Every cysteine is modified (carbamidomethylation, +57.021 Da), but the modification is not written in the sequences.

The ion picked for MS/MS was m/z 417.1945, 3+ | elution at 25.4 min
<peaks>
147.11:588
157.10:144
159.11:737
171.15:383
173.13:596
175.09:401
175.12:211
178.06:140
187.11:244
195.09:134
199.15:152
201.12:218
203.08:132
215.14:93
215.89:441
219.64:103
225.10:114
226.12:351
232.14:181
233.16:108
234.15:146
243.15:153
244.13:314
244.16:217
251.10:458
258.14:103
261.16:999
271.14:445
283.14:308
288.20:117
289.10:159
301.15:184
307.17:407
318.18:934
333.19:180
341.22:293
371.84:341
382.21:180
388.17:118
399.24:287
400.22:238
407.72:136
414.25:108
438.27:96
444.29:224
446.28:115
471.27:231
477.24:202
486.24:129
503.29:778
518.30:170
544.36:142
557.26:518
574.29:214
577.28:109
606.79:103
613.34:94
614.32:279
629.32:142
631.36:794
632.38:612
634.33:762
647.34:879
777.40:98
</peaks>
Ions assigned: y1 +K (147.11), y5 (577.28), y7 +TV (777.40), y9++ +GH (486.24), y2-H2O (258.14), y9-H2O++ (477.24), a2 (251.10)
Matches:
1. DYGHTVDSVEK: 90%
Modifications: none; Molecular formula: C53H80N14O21; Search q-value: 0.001; Protein match: Spectrin beta chain (SPTB, F1MKE9); Location: 2036-2046; Protein's organism: Bos taurus

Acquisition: organism=Bos taurus. Experimental condition: material: testes parenchyma. Digestion was done with trypsin. Instrument: Q Exactive, HCD.